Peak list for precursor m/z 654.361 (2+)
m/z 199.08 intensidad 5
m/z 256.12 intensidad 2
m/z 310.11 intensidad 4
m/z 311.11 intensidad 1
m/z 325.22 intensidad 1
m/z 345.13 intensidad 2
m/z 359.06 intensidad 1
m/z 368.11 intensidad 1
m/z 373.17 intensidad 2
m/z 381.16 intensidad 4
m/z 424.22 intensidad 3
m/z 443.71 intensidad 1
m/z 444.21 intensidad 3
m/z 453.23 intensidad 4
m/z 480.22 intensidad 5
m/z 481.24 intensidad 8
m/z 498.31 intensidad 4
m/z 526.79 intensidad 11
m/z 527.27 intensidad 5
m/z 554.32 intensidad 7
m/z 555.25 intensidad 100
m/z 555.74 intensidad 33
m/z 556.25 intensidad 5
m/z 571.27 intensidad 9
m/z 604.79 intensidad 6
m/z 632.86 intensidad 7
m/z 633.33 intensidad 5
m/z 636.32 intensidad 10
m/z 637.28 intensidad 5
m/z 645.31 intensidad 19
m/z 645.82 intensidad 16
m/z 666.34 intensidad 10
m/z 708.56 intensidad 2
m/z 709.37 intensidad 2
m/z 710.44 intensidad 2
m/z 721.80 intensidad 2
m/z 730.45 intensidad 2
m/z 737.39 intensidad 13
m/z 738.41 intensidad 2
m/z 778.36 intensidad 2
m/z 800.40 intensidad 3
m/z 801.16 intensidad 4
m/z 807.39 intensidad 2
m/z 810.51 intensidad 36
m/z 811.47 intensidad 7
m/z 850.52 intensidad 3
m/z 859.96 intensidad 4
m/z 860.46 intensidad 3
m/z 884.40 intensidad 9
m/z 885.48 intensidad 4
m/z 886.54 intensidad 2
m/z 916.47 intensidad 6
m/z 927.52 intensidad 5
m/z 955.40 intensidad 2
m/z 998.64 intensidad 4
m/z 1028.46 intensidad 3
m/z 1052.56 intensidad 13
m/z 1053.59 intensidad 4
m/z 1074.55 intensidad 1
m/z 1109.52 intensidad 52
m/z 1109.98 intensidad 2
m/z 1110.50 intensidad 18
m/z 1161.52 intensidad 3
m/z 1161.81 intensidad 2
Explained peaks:
- 310.11: y2 +YK
- 381.16: y3 +A
- 480.22: y4 +V
- 666.34: y5 +W
- 737.39: y6 +A
- 884.40: y7 +F
- 1052.56: y9 +PA
- 526.79: y9 2+
- 1109.52: y10 +G
- 555.25: y10 2+
- 604.79: y11 2+ +V
- 199.08: b2 +VV
- 256.12: b3 +G
- 424.22: b5 +PA
- 571.27: b6 +F
- 927.52: b9 +AWV
- 998.64: b10 +A
- 1161.52: b11 +Y
- 810.51: b8-H2O
- 800.40: a8
- 645.31: precursor-H2O 2+
- 738.41: y6 isotope
- 811.47: b8-H2O isotope
- 885.48: y7 isotope
- 1053.59: y9 isotope
Possible identities: {"VVGPAFAWVAYK": 0.99}
Modified residues: none; Theoretical neutral mass: 1306.7074 Da; Matched intensity: 64%; Backbone bonds with an ion: 10 of 11; Protein match: Cytochrome C biogenesis protein CcsA (BAE27_13670, A0A1E7YJL6); Residues: 23-34; Precursor neutral mass: 1306.707 Da

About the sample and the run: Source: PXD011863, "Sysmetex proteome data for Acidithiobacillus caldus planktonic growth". Derived from Acidithiobacillus caldus. Sample conditions: material: planktonic cells. Digest: trypsin. Tandem mass spectra were obtained on LTQ Orbitrap Elite. Fragment tolerance: 0.5 m/z.